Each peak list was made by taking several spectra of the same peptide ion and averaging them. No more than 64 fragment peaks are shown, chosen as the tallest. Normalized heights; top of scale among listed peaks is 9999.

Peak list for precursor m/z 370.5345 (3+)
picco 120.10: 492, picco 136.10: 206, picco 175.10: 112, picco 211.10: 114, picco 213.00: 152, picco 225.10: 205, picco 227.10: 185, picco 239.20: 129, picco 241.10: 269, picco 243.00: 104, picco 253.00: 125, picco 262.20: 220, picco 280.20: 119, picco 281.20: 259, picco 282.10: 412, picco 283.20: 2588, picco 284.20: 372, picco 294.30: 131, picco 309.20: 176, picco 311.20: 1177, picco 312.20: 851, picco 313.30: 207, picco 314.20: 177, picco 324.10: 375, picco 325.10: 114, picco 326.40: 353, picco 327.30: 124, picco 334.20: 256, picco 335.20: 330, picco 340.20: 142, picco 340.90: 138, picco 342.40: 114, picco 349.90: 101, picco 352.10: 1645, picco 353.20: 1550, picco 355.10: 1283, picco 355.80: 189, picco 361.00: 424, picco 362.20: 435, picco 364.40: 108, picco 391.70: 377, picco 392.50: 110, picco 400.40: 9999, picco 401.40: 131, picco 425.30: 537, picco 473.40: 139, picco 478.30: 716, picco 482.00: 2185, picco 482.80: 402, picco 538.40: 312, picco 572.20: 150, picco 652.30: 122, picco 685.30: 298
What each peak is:
- y_2 +HR, 312.20
- y_3 +L, 425.30
- y_4 +L, 538.40
- y_6(2+) +FN, 400.40
- y_7(2+) +Y, 482.00
- b_2 +FY, 311.20
- b_5 +FNL, 685.30
- b_5-H2O(2+), 334.20
- a_2, 283.20
- Imm-Y, 136.10
Interpretation: FYFNLLHR (firm)
Chemical formula: C55H76N14O11
Monoisotopic mass: 1108.5818 Da
Matched intensity: 58%
Protein: MAP kinase kinase kinase win1 (win1, O74304)
Position in protein: 633-640
Species: Schizosaccharomyces pombe
Order not shown by the fragments: F3-N4, H7-R8

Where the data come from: The sample was prepared from Schizosaccharomyces pombe. Precursors were fragmented using CID. Expect fragment mass errors of up to 0.5 m/z.